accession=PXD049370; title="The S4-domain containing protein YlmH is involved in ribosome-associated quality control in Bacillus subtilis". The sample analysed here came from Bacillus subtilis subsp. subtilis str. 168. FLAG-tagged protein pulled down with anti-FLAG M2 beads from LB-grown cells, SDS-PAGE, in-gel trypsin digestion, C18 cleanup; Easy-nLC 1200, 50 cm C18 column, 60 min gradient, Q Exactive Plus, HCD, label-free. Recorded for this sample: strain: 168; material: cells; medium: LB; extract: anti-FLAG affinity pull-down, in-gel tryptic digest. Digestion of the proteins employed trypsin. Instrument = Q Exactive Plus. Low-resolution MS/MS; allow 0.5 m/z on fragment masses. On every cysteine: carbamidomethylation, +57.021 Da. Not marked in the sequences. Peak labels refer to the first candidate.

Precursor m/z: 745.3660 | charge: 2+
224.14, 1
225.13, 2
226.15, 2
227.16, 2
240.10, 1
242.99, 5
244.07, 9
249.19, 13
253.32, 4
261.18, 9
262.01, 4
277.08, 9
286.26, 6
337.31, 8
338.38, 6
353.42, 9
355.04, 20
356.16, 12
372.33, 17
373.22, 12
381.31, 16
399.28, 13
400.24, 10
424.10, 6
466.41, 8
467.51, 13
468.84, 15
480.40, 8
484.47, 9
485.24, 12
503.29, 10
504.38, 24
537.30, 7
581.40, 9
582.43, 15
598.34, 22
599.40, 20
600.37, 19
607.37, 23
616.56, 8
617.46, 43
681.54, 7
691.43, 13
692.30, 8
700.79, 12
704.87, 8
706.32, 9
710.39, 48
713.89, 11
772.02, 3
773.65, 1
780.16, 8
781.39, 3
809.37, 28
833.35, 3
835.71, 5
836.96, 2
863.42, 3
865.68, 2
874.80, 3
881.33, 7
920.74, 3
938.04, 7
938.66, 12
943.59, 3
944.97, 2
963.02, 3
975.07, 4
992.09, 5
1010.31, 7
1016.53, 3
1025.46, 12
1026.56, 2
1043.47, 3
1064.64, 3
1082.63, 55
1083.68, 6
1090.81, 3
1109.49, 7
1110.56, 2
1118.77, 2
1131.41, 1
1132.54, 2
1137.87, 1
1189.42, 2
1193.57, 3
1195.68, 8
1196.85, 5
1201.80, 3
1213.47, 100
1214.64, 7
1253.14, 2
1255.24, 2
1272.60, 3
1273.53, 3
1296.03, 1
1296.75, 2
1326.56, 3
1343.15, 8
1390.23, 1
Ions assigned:
* 1213.47 = y11+
* 1082.63 = y10+
* 710.39 = y6+
* 809.37 = y7+
* 504.38 = y9-H2O++
* 607.37 = y11++
* 598.34 = y11-H2O++
* 381.31 = y3+
* 249.19 = a2+
* 1025.46 = y9+
* 938.66 = y8+
* 277.08 = b2+
* 480.40 = y4+
* 1195.68 = y11-H2O+
* 1214.64 = y11+ isotope
* 1109.49 = b10+
* 881.33 = b8+
* 1010.31 = b9+
* 1083.68 = y10+ isotope
* 1196.85 = y11-H2O+ isotope
* 863.42 = b8-H2O+
* 1272.60 = b11+
* 1064.64 = y10-H2O+
* 1273.53 = b11+ isotope
* 1110.56 = b10+ isotope
* 1026.56 = y9+ isotope
Plausible peptides:
* YIMGSEVTEVYAK: 0.99
Elemental formula: C67H104N14O22S
Calculated mass: 1488.7170 Da
Explained intensity: 46%
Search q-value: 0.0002
Source protein: Uncharacterized oxidoreductase YrbE (yrbE, O05389)
Location: 185-197
Precursor neutral mass: 1488.717 Da